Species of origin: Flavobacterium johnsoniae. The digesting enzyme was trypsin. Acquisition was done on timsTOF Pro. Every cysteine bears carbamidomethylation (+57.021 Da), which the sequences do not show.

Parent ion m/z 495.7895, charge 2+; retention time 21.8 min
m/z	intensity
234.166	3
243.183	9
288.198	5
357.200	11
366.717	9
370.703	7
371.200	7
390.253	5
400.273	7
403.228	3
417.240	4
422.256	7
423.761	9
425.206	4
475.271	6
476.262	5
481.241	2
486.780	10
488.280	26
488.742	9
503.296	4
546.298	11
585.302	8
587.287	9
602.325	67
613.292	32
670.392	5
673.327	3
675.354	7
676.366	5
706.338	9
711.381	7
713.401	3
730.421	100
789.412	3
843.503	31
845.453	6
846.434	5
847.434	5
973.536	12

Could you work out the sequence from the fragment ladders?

Precursor at m/z 495.7895 and 2+, hence neutral mass 989.564 Da.

y ladder, read from the C-terminal end, beginning with water plus a proton (19.018):
y2 288.198: +269.180 = a gap that fits L/I + R (order open)
y3 417.240: +129.042 = E
y4 488.280: +71.040 = A
y5 602.325: +114.045 = N
y6 730.421: +128.096 = K
y7 843.503: +113.082 = L/I
Gap between the last y ion and the whole peptide (MH+): 147.07 = F

That gives FLKNAE[269.180 Da]; these steps do not settle the rest. I and L are not distinguished.

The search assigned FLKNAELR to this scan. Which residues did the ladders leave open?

Gap 269.180 -> LR (269.185)
Its calculated mass is 989.566 Da, and the precursor gives 989.564.

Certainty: firm, 99%
Assignments:
mz,ion
730.421,y6
602.325,y5
843.503,y7
488.280,y4
357.200,y6-17^2
486.780,prec-18^2
585.302,y5-17
422.256,y7^2
288.198,y2
417.240,y3
503.296,b4
713.401,y6-17